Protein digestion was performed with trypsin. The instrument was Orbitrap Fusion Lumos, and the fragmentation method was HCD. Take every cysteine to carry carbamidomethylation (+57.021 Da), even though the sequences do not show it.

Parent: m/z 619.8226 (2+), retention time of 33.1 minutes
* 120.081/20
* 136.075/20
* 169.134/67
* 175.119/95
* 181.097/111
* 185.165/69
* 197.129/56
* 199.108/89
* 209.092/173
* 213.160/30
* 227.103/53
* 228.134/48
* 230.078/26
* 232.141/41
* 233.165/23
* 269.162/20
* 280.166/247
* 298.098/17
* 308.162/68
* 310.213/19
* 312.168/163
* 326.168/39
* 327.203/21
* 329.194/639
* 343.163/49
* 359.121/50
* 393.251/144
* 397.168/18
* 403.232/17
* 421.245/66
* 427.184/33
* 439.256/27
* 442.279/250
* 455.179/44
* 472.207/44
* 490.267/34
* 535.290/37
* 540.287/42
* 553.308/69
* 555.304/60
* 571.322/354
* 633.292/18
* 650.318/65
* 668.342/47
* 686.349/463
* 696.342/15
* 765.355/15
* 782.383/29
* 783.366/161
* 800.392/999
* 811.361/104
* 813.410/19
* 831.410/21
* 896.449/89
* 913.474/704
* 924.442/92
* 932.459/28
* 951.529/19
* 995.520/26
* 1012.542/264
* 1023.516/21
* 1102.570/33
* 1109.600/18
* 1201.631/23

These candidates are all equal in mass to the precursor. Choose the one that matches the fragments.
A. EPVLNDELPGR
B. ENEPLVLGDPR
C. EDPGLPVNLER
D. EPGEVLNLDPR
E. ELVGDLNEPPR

A, sequence EPVLNDELPGR.

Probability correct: 99%
Marked peaks: 800.392 y7, 913.474 y8, 329.194 y3, 686.349 y6, 571.322 y5, 1012.542 y9, 442.279 y4, 209.092 b2-H2O, 312.168 y3-NH3, 783.366 y7-NH3, 175.119 y1, 896.449 y8-NH3, 199.108 a2, 185.165 int. VL-CO, 308.162 b3-H2O, 169.134 int. PV-CO, 421.245 b4-H2O, 650.318 b6-H2O, 555.304 y10++, 197.129 int. PV, 227.103 b2, 359.121 int. NDE, 343.163 int. LND, 228.134 int. LN, 668.342 y6-H2O, 472.207 int. LNDE, 232.141 y2, 326.168 b3, 535.290 b5-H2O, 213.160 int. VL, 782.383 y7-H2O, 439.256 b4, 230.078 int. ND, 995.520 y9-NH3, 327.203 int. VLN, 310.213 int. PVL, 1109.600 y10